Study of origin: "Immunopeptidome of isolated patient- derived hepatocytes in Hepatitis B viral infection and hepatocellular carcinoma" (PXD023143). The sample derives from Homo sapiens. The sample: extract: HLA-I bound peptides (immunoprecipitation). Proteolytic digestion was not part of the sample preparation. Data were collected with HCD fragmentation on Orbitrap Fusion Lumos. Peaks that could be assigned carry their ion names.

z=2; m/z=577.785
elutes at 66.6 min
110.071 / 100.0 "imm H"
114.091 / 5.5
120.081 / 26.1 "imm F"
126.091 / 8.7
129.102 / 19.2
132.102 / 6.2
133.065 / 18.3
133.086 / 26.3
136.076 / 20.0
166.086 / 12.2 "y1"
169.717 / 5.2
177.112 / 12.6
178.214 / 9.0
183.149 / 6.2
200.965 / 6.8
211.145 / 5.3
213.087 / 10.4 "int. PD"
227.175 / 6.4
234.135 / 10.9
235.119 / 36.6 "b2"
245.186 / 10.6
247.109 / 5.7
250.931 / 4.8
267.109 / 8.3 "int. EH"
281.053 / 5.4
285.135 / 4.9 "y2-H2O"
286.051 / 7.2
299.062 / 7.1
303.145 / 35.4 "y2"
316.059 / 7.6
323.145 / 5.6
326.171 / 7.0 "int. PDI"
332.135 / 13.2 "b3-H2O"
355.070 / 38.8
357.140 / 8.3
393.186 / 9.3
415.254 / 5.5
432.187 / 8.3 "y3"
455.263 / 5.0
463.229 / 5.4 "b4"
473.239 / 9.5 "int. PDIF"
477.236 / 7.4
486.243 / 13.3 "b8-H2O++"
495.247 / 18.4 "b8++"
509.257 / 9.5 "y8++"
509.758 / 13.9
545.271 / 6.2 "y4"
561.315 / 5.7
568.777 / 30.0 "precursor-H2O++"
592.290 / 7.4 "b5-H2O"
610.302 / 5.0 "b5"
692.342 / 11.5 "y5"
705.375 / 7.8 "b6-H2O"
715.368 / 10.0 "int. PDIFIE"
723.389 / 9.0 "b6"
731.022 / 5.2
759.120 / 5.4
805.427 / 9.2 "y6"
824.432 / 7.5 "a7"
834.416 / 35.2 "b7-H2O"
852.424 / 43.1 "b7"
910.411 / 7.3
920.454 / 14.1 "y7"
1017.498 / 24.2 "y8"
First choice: HPDIFIEHF 99%
Modifications: none
Matched intensity: 62%
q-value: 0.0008
Protein match: DEP domain-containing protein 7 (DEPDC7, Q96QD5)
Location: 501-509